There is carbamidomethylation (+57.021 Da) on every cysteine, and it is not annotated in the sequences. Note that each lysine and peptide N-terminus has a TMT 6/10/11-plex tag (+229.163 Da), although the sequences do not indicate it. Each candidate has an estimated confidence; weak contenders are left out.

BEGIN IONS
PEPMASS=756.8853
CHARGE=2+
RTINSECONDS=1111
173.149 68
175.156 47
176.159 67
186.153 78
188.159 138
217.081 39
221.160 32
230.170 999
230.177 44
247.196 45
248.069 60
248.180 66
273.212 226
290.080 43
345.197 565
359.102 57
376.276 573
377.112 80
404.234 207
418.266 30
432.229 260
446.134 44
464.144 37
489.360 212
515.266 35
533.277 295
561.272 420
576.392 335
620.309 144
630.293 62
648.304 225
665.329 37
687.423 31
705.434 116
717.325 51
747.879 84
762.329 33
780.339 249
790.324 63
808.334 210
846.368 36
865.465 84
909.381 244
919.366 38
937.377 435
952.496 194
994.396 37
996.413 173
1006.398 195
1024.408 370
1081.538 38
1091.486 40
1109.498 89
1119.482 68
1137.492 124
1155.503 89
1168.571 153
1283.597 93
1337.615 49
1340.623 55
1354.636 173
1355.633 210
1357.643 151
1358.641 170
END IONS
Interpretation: DSESCESLK
Est. probability: 99%
Formula: C56[13C]8H107N13[15N]2O24S; Monoisotopic mass: 1511.7543 Da; Error: +1.1 ppm; Bonds covered: 8 of 8; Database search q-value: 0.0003; Protein: Phospholipid phosphatase-related protein type 4 (Plppr4, Q7TMB7); Protein's organism: Rattus norvegicus; Precursor neutral mass: 1511.756 Da; Order taken from the database: none
Peak annotations:
- whole tag, 230.170
- y1, 376.276
- b1, 345.197
- b6, 937.377
- b3, 561.272
- b7, 1024.408
- y3, 576.392
- a3, 533.277
- b2, 432.229
- a5, 780.339
- a6, 909.381
- b4, 648.304
- y2, 489.360
- b5, 808.334
- a2, 404.234
- b7-H2O, 1006.398
- y6, 952.496
- a7, 996.413
- y8, 1168.571
- a4, 620.309
- b8, 1137.492
- y4, 705.434
- a8, 1109.498
- precursor-H2O²⁺, 747.879
- y5, 865.465
- int(ESC), 377.112
- b8-H2O, 1119.482
- b5-H2O, 790.324
- b4-H2O, 630.293
- int(SC), 248.069
- int(ESC-H2O), 359.102
- int(CE), 290.080
- int(SE), 217.081
- b6-H2O, 919.366
- y7, 1081.538
- int(SESC), 464.144
- y4-H2O, 687.423

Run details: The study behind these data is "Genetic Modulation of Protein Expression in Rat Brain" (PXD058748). The sample derives from Rattus norvegicus. Sample conditions: material: whole brain. The sample was digested using trypsin. Acquisition details: instrument Orbitrap Fusion, fragmentation HCD.